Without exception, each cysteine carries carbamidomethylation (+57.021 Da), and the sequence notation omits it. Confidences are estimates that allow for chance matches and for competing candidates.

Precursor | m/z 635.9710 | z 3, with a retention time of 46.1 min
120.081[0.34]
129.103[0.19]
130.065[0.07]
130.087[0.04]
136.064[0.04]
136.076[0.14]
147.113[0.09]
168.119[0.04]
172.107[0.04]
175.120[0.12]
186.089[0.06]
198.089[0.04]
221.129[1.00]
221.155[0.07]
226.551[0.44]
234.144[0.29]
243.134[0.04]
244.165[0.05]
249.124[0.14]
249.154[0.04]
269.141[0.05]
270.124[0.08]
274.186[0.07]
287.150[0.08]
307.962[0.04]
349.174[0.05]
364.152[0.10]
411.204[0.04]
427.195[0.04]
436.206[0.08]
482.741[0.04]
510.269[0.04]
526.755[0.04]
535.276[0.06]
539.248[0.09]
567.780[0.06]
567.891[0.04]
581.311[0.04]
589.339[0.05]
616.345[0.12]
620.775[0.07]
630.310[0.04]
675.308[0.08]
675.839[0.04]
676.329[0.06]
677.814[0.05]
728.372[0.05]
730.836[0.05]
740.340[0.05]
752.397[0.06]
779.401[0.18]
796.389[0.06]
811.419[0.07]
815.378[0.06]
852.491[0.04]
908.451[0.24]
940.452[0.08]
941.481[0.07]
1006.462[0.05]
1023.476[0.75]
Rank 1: QWLESQGHEYIVSDSK
Posterior probability: 99%
Chemical formula: C84H124N22O29 | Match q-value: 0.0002 | Protein match: Formate dehydrogenase (FOMPIDRAFT_1168917, S8F027) | Measured neutral mass: 1904.891 Da
Peak labels: 129.10: y1-H2O+; 130.09: y1-NH3+; 136.08: immonium Y; 147.11: y1+; 234.14: y2+; 287.15: a2+; 349.17: y3+; 411.20: b3-NH3+; 436.21: y4+; 535.28: y5+; 539.25: b9-H2O++; 567.78: y10++; 620.78: b10-H2O++; 675.31: y12++; 677.81: b11-NH3++; 730.84: y13-H2O++; 796.39: y14++; 811.42: y7+; 940.45: y8+
Likely interfering peptide: TFDEYNEVVR (2+), giving 175.12: y1+; 249.12: b2+; 274.19: y2+; 364.15: b3+; 616.35: y5+; 908.45: y7+; 1023.48: y8+

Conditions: The sample was obtained from Fomitopsis pinicola. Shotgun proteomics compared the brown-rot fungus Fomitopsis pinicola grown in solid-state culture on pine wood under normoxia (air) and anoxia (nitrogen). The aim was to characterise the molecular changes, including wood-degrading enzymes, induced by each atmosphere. Proteolysis: trypsin. Analysis was carried out on Orbitrap Exploris 480.